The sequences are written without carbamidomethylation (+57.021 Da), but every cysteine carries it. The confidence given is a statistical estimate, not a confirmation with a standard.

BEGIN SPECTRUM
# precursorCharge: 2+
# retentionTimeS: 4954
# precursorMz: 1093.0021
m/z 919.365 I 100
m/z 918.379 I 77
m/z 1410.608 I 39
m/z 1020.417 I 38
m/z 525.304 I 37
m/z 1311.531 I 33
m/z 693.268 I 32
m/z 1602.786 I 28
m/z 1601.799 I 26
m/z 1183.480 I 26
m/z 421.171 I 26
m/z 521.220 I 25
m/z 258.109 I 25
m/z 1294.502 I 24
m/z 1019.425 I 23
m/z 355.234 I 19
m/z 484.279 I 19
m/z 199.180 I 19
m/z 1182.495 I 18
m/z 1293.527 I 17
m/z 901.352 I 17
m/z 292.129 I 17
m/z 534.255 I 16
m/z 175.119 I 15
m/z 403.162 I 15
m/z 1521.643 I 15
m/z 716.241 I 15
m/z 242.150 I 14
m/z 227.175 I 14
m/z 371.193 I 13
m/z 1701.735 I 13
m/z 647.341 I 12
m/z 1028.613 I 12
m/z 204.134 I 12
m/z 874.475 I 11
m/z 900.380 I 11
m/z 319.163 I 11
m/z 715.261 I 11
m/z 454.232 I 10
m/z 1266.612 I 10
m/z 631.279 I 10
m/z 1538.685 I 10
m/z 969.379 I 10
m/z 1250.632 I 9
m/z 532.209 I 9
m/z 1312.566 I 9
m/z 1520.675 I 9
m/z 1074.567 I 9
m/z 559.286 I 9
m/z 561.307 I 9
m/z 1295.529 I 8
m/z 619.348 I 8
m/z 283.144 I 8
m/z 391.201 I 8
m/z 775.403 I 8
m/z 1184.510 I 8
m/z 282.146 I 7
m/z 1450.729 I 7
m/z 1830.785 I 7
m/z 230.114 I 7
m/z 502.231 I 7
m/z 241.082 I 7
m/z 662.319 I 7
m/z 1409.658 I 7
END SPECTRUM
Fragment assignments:
y2 204.134
y3 319.163
y5 521.220
y7 693.268
y9 919.365
y10 1020.417
y11 1183.480
y12 1311.531
y13 1410.608
y14 1538.685
y15 1701.735
y16 1830.785
b2 227.175
b3 355.234
b4 484.279
b5 647.341
b6 775.403
b7 874.475
b10 1266.612
y9-H2O 901.352
y12-H2O 1293.527
y12-NH3 1294.502
y14-H2O 1520.675
y14-NH3 1521.643
a2 199.180
a5 619.348
internal QE-CO 230.114
internal LQ 242.150
internal QE 258.109
internal YQ 292.129
internal LQE 371.193
internal YQV 391.201
internal QEY-H2O 403.162
internal QEY 421.171
internal LQEY 534.255
Top hit: ILQEYQVQYTPQ[+0.9840]GDSDDGK (confidence 0.70) or ILQEYQVQ[+0.9840]YTPQGDSDDGK (confidence 0.20)
Positional isomers that this scan does not fully resolve.
Protein match: Glutaminase kidney isoform, mitochondrial (Gls, D3Z7P3) | Location: 643-661 | Organism: Mus musculus | Observed mass: 2183.990 Da

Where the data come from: The sample derives from Mus musculus. Conditions of this sample: genotype: wild type. The peptides result from digestion with trypsin. Setup: Q Exactive Plus, HCD.